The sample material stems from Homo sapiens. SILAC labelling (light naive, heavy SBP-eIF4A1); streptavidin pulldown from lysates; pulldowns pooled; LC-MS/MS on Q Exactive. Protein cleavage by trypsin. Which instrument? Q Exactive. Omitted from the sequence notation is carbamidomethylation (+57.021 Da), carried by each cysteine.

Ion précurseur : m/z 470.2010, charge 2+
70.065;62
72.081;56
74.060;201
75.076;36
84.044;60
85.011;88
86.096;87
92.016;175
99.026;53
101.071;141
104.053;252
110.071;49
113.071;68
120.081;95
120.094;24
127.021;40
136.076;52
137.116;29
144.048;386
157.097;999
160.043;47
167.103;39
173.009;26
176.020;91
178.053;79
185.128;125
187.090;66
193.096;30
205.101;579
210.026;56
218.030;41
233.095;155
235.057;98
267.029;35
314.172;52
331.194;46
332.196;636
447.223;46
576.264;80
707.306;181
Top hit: TMMEDFR[+10.0083] [near certain, 99%]
Modified residues: a heavy SILAC label on R7 | Explained intensity: 44% | Backbone bonds with an ion: 5 of 6 | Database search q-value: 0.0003 | From protein: Eukaryotic translation initiation factor 3 subunit B (EIF3B, P55884) | Residues: 752-758 | Neutral mass: 938.387 Da | Residues whose order the peaks leave open: T1-M2
Peaks accounted for:
70.065;62 (?)
72.081;56 (?)
74.060;201 (a1+)
75.076;36 (?)
84.044;60 (Imm-E-H2O)
85.011;88 (?)
86.096;87 (?)
92.016;175 (?)
99.026;53 (?)
101.071;141 (?)
104.053;252 (Imm-M)
110.071;49 (?)
113.071;68 (?)
120.081;95 (Imm-F)
120.094;24 (?)
127.021;40 (?)
136.076;52 (?)
137.116;29 (?)
144.048;386 (?)
157.097;999 (?)
160.043;47 (?)
167.103;39 (?)
173.009;26 (?)
176.020;91 (?)
178.053;79 (?)
185.128;125 (y1+)
187.090;66 (?)
193.096;30 (?)
205.101;579 (a2+)
210.026;56 (?)
218.030;41 (?)
233.095;155 (b2+)
235.057;98 (?)
267.029;35 (?)
314.172;52 (?)
331.194;46 (?)
332.196;636 (y2+)
447.223;46 (y3+)
576.264;80 (y4+)
707.306;181 (y5+)